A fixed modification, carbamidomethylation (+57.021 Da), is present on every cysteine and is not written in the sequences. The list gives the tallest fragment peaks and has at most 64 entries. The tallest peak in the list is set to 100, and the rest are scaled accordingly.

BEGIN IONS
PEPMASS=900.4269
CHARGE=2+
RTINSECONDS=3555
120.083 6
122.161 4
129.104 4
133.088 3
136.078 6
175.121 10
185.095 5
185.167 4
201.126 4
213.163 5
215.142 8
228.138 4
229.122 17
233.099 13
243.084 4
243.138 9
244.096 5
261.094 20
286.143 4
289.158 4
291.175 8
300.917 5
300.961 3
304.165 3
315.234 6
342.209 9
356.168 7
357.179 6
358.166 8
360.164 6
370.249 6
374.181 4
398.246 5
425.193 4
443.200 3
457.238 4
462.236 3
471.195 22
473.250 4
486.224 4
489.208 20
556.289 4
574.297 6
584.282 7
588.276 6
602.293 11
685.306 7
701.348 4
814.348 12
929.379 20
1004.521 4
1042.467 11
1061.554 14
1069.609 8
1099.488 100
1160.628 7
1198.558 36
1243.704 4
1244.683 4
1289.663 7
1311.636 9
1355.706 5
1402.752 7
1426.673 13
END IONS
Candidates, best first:
#1 EMLDLVGLDESYMER - firm
Theoretical neutral mass: 1798.8117 Da
Mass error: +15.3 ppm
Explained intensity: 69%
Cleavages seen: 11 of 14
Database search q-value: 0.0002
Matched peaks: 136.08 imm(Y), 175.12 y1, 185.17 internal-LV-CO, 201.13 internal-LD-CO, 213.16 internal-LV, 229.12 internal-LD, 233.10 a2, 243.08 b2-H2O, 261.09 b2, 286.14 internal-GLD, 304.17 y2, 342.21 internal-LDL, 356.17 b3-H2O, 358.17 internal-LDE, 360.16 internal-MLD, 374.18 b3, 471.20 b4-H2O, 473.25 internal-MLDL, 489.21 b4, 574.30 a5, 584.28 b5-H2O, 602.29 b5, 685.31 y5, 814.35 y6, 929.38 y7, 1042.47 y8, 1099.49 y9, 1198.56 y10, 1311.64 y11, 1426.67 y12

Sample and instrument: Sample conditions: material: bacterial cells; medium: meat simulation medium; time: exponential growth phase. Protease for the digest: trypsin. Note that the data were acquired on Q Exactive HF-X with HCD fragmentation.